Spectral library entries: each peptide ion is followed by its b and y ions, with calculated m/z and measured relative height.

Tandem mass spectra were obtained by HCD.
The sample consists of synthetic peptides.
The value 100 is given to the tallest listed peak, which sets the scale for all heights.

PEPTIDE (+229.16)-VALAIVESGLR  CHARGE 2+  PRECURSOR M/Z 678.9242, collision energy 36
175.1190	51 y1
288.2030	3 y2
329.2386	87 b1
345.2245	6 y3
400.2757	69 b2
432.2565	88 y4
513.3598	51 b3
561.2991	10 y5
584.3969	74 b4
660.3675	21 y6
697.4810	87 b5
773.4516	26 y7
796.5494	39 b6
844.4887	48 y8
925.5920	37 b7
957.5728	35 y9
1012.6240	9 b8
1028.6099	100 y10
1069.6455	11 b9
1182.7295	8 b10

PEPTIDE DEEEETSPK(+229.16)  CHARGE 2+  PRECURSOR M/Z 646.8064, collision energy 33
245.0768	28 b2
374.1194	17 b3
376.2757	18 y1
473.3285	100 y2
503.1620	10 b4
560.3605	41 y3
632.2046	4 b5
661.4082	43 y4
790.4508	16 y5
919.4934	10 y6

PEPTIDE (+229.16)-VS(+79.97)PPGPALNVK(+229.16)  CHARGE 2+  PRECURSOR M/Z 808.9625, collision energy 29
329.2386	23 b1
376.2757	37 y1
475.3441	8 y2
496.2370	42 b2
561.3477	23 y9^2
589.3871	11 y3
702.4711	4 y4
870.5610	8 y6
927.5825	19 y7
1024.6353	17 y8
1121.6880	100 y9
1142.5808	4 b9
1241.6493	5 b10

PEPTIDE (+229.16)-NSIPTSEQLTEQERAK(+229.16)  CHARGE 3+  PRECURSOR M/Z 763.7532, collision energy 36
302.2106	11 y3^2
344.2131	20 b1
366.7319	2 y4^2
376.2757	14 y1
430.7612	15 y5^2
431.2452	53 b2
447.3128	12 y2
495.2825	2 y6^2
544.3292	71 b3
545.8063	3 y7^2
602.3484	4 y8^2
603.4139	4 y3
641.3820	1 b4
666.3777	12 y9^2
730.8990	2 y10^2
742.4297	12 b5
774.4150	7 y11^2
824.9388	5 y12^2
829.4617	6 b6
860.5151	4 y5
873.4652	100 y13^2
921.9734	4 b14^2
930.0072	8 y14^2
957.4919	2 b15^2
958.5043	13 b7
973.5233	11 y15^2
989.5577	5 y6
1086.5629	10 b8
1090.6053	11 y7
1199.6470	3 b9
1203.6895	6 y8
1300.6946	2 b10
1331.7480	4 y9
1429.7372	2 b11
1460.7906	1 y10
1547.8226	3 y11
1648.8704	2 y12
1686.8384	1 b13
1745.9231	13 y13

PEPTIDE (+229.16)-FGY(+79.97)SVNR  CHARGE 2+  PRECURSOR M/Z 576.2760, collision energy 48
175.1190	100 y1
289.1619	26 y2
377.2386	28 b1
388.2303	11 y3
434.2601	58 b2
475.2623	10 y4
677.2897	37 b3
718.2920	3 y5
764.3218	29 b4
775.3134	13 y6
863.3902	3 b5

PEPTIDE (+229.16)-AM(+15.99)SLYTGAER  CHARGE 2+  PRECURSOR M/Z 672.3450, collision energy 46
175.1190	100 y1
301.2073	34 b1
304.1616	6 y2
375.1987	3 y3
432.2201	30 y4
448.2427	4 b2
533.2678	9 y5
535.2748	10 b3
648.3588	7 b4
696.3311	8 y6
809.4152	31 y7
811.4221	2 b5
896.4472	19 y8